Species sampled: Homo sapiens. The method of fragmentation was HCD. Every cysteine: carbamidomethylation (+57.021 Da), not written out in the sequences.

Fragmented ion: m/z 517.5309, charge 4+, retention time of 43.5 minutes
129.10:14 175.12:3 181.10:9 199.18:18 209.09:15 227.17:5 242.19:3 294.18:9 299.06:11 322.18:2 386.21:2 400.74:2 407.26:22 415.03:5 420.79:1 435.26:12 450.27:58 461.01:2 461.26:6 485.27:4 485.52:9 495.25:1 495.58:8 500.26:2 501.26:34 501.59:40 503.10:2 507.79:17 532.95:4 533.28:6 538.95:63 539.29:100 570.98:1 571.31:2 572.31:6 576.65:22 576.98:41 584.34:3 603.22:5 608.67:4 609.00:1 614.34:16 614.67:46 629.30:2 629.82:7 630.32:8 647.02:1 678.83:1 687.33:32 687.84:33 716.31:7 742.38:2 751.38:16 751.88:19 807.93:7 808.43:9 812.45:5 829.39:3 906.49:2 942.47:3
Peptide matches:
#1 EPLIIKDDEDVRENIIR - very high
Modified residues: none
Theoretical neutral mass: 2066.1008 Da
Bond coverage: 12 of 16
Protein: Cadherin-8 (CDH8, P55286)
Observed mass: 2066.094 Da
Annotated peaks:
129.10 14 ?
175.12 3 y1
181.10 9 ?
199.18 18 internal LI-28
209.09 15 b2-18
227.17 5 internal LI
242.19 3 internal IK
294.18 9 ?
299.06 11 ?
322.18 2 b3-18
386.21 2 ?
400.74 2 y6^2+
407.26 22 ?
415.03 5 ?
420.79 1 ?
435.26 12 b4-18
450.27 58 y7^2+
461.01 2 y15^4+
461.26 6 ?
485.27 4 y16^4+
485.52 9 y16^4+ M+1
495.25 1 ?
495.58 8 ?
500.26 2 ?
501.26 34 y12^3+
501.59 40 y12^3+ M+1
503.10 2 ?
507.79 17 y8^2+
532.95 4 ?
533.28 6 ?
538.95 63 y13^3+
539.29 100 y13^3+ M+1
570.98 1 ?
571.31 2 ?
572.31 6 y9^2+
576.65 22 y14^3+
576.98 41 y14^3+ M+1
584.34 3 ?
603.22 5 ?
608.67 4 ?
609.00 1 ?
614.34 16 y15^3+
614.67 46 ?
629.30 2 ?
629.82 7 y10^2+
630.32 8 y10^2+ M+1
647.02 1 ?
678.83 1 ?
687.33 32 y11^2+
687.84 33 y11^2+ M+1
716.31 7 ?
742.38 2 y12-18^2+
751.38 16 y12^2+
751.88 19 y12^2+ M+1
807.93 7 y13^2+
808.43 9 y13^2+ M+1
812.45 5 ?
829.39 3 ?
906.49 2 b8-18
942.47 3 ?